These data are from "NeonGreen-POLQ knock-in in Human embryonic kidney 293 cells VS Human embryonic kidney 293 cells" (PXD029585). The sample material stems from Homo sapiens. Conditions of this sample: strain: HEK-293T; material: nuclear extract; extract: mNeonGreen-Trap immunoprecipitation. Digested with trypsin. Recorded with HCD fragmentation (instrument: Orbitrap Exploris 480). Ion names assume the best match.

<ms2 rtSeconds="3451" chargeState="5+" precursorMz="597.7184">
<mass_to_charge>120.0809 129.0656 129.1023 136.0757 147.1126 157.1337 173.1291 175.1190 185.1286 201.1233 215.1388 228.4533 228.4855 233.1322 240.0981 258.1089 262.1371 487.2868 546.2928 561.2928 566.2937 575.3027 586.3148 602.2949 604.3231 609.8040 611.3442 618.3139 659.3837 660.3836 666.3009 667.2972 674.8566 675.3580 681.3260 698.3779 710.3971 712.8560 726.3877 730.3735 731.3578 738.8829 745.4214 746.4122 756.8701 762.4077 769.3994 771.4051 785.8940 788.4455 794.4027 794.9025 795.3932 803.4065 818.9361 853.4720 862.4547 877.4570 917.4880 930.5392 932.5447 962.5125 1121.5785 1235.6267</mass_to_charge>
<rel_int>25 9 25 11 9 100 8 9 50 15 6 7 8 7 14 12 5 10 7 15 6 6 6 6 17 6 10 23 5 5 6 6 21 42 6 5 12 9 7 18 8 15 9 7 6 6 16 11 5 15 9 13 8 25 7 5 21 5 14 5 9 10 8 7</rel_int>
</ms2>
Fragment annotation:
mz,ion
147.1126,y1 +K
262.1371,y2 +D
487.2868,y4 +PK
712.8560,y12++
769.3994,y13++ +L
818.9361,y14++ +V
546.2928,y14+++
862.4547,y15++ +S
575.3027,y15+++
185.1286,b2 +LA
674.8566,b13++
129.1023,y1-H2O
157.1337,a2
Likeliest peptide: LADISLHDPVSISVLDKSHDQLNPKDK, probability 90%
Modified residues: none; Chemical formula: C130H214N36O44; Calculated mass: 2983.5615 Da; Error: -2.0 ppm; Intensity explained: 35%; Measured neutral mass: 2983.556 Da; Order taken from the database: L1-A2, D3-I12, D16-N23, P24-K25
Probably co-isolated: ALEQLNGFELAGRPM[Oxidation]K (3+, m/z 597.31): y5 604.3231, y6 675.3580, y7 788.4455, y8 917.4880, y10 1121.5785, y11 1235.6267